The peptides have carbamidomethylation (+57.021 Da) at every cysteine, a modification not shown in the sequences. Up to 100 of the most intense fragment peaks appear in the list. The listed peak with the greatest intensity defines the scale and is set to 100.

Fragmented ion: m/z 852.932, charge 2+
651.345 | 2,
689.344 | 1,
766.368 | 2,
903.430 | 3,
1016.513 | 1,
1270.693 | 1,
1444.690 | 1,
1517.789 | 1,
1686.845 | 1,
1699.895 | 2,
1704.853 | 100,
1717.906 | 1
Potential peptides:
#1 LFVEEAIHDEFVTR	highly likely, 90%
Modifications: none; Molecular formula: C78H117N19O24; Monoisotopic mass: 1703.8519 Da; Explained intensity: 94%; Bond coverage: 5 of 13; Protein match: Mitochondrial 10-formyltetrahydrofolate dehydrogenase (Aldh1l2, Q8K009); Organism: Mus musculus; Neutral mass: 1703.849 Da; Order not shown by the fragments: L1-F2, V3-A6, E10-R14
Ions assigned: 651.35 [y5], 689.34 [b6], 766.37 [y6], 903.43 [y7], 1016.51 [y8], 1444.69 [y12], 1704.85 [precursor]

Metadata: Material from Mus musculus was analysed. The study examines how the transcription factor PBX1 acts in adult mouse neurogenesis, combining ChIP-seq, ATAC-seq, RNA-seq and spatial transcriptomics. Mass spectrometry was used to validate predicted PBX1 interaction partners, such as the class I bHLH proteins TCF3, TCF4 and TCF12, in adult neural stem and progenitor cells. The digestion used trypsin. The peptides were measured on timsTOF Pro 2. Multiply charged fragments may be listed at their singly charged m/z, since the data were charge-deconvoluted.